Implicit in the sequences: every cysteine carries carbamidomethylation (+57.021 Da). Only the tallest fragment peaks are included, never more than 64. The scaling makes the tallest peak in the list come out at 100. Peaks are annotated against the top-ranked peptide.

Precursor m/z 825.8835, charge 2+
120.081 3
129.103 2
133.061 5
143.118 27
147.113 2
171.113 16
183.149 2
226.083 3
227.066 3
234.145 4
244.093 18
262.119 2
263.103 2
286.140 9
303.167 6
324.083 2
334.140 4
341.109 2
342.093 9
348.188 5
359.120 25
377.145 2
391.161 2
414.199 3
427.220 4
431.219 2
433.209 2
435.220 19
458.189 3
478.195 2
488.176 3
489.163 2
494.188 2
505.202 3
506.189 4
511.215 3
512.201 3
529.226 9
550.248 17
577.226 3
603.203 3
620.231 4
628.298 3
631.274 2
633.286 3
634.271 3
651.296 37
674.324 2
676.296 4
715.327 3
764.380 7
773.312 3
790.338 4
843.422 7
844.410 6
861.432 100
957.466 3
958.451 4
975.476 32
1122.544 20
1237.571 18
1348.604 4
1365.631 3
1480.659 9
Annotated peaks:
mz,ion
120.081,F immonium
129.103,y(1)-18
143.118,a(2)
147.113,y(1)
171.113,b(2)
234.145,y(2)
244.093,int(DQ)
262.119,int(FN)
263.103,int(DF)
286.140,b(3)
348.188,y(3)
359.120,int(DQD)
377.145,int(DFN)
391.161,int(QDF)
414.199,b(4)
427.220,int(PITD)
431.219,y(8)(2+)
435.220,y(4)
458.189,int(VDQD)
505.202,int(QDFN)
506.189,int(DQDF)
511.215,b(5)-18
512.201,b(5)-17
529.226,b(5)
550.248,y(5)
628.298,int(PITDSN)
633.286,y(6)-18
634.271,y(6)-17
651.296,y(6)
676.296,b(6)
764.380,y(7)
773.312,b(7)-17
790.338,b(7)
843.422,y(8)-18
844.410,y(8)-17
861.432,y(8)
957.466,y(9)-18
958.451,y(9)-17
975.476,y(9)
1122.544,y(10)
1237.571,y(11)
1348.604,y(12)-17
1365.631,y(12)
1480.659,y(13)
Rank 1: AVDQDFNPITDSNSK (secure)
Molecular formula: C69H107N19O28
Calculated monoisotopic mass: 1649.7533 Da
Precursor error: -0.5 ppm
Bonds covered: 13 of 14
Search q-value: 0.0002
Source protein: Uncharacterized protein (PBR_1494, D8DTR0)
Organism: Segatella baroniae
Precursor neutral mass: 1649.752 Da
Order not fixed by the main ion series: A1-V2

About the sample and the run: The biological material was derived from Segatella baroniae B14. Sample conditions: strain: B14; material: cells; medium: M2-B. The peptides result from digestion with trypsin. Fragmentation: HCD; instrument: Q Exactive HF.